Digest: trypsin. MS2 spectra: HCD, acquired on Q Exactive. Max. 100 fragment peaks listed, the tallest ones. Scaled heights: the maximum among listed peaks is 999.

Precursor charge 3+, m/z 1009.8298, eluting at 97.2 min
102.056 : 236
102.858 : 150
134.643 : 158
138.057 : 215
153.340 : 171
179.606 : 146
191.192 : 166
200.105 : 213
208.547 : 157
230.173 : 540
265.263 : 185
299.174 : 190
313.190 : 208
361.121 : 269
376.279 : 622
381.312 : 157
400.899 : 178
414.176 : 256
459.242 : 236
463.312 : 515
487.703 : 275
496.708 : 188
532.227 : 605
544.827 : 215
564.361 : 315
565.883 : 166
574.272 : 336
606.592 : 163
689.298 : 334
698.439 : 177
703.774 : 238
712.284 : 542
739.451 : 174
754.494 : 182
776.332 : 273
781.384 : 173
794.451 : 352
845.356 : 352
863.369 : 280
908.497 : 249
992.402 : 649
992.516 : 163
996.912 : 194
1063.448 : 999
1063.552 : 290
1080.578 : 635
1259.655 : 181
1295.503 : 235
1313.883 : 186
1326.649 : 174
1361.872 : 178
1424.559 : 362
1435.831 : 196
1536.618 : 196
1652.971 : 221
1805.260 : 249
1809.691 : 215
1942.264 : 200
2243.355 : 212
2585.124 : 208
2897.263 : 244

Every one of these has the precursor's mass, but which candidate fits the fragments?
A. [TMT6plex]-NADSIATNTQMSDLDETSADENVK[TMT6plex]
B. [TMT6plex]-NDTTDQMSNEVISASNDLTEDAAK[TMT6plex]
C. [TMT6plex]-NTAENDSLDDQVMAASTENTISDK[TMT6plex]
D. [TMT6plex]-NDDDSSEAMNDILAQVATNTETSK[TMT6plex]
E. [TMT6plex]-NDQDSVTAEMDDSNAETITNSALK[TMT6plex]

Select D ([TMT6plex]-NDDDSSEAMNDILAQVATNTETSK[TMT6plex]). Matched ions (b and y): 1 for A, 2 for B, 1 for C, 13 for D and 2 for E.

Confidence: confident
Annotation: [(376.279, "y1 +K[TMT6plex]"), (463.312, "y2 +S"), (564.361, "y3 +T"), (794.451, "y5 +TE"), (908.497, "y6 +N"), (1080.578, "y8 +AT"), (459.242, "b2 +[TMT6plex]-ND"), (574.272, "b3 +D"), (689.298, "b4 +D"), (776.332, "b5 +S"), (863.369, "b6 +S"), (992.402, "b7 +E"), (1063.448, "b8 +A"), (992.516, "y7-NH3"), (1063.552, "y8-NH3"), (845.356, "b6-H2O"), (200.105, "internal AQ"), (299.174, "internal AQV"), (313.190, "internal LAQ"), (361.121, "internal MND"), (102.056, "imm E"), (230.173, "whole tag")]